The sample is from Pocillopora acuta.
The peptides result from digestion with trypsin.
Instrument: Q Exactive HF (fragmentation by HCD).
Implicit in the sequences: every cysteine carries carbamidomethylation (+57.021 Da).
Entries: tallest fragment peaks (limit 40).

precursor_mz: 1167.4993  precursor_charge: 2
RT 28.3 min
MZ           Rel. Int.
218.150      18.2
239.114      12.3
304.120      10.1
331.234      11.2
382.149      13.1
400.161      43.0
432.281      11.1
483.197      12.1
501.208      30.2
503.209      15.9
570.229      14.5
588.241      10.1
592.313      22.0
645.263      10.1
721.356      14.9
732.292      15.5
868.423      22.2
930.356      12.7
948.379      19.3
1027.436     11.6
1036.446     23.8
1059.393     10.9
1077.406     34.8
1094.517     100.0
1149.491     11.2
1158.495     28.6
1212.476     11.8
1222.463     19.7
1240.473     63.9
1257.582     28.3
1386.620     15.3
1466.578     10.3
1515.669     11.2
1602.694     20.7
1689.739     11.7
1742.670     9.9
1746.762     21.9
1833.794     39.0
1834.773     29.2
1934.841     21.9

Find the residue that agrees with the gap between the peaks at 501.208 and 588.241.
Difference 87.033, in line with serine (S) (residue mass 87.032).

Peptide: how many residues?
The peptide has 20 residues.

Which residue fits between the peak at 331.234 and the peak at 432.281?
For a gap of 101.047, the match is threonine (T), with residue mass 101.048.

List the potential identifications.
FDHTSGSSEEYPEFECTLAK
Match probability: 99%

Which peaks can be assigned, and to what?
m/z 218.150: y2
m/z 331.234: y3
m/z 432.281: y4
m/z 592.313: y5
m/z 721.356: y6
m/z 868.423: y7
m/z 1094.517: y9
m/z 1257.582: y10
m/z 1386.620: y11
m/z 1515.669: y12
m/z 1602.694: y13
m/z 1689.739: y14
m/z 1746.762: y15
m/z 1833.794: y16
m/z 1934.841: y17
m/z 1036.446: y18^2
m/z 400.161: b3
m/z 501.208: b4
m/z 588.241: b5
m/z 645.263: b6
m/z 732.292: b7
m/z 948.379: b9
m/z 1077.406: b10
m/z 1240.473: b11
m/z 1466.578: b13
m/z 1742.670: b15
m/z 1027.436: y18-H2O^2
m/z 382.149: b3-H2O
m/z 483.197: b4-H2O
m/z 570.229: b5-H2O
m/z 930.356: b9-H2O
m/z 1059.393: b10-H2O
m/z 1222.463: b11-H2O
m/z 1212.476: a11
m/z 1158.495: precursor-H2O^2
m/z 239.114: internal-HT

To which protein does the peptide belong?
MACPF domain-containing protein (PMEA_00009786, A0AAU9WRJ1, Pocillopora meandrina), residues 345 to 364.

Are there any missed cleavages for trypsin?
No missed cleavages.

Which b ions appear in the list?
b3, b4, b5, b6, b7, b9, b10, b11, b13 and b15.

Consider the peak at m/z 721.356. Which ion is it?
m/z 721.356: y6, the last 6 residues (ECTLAK), charge 1+.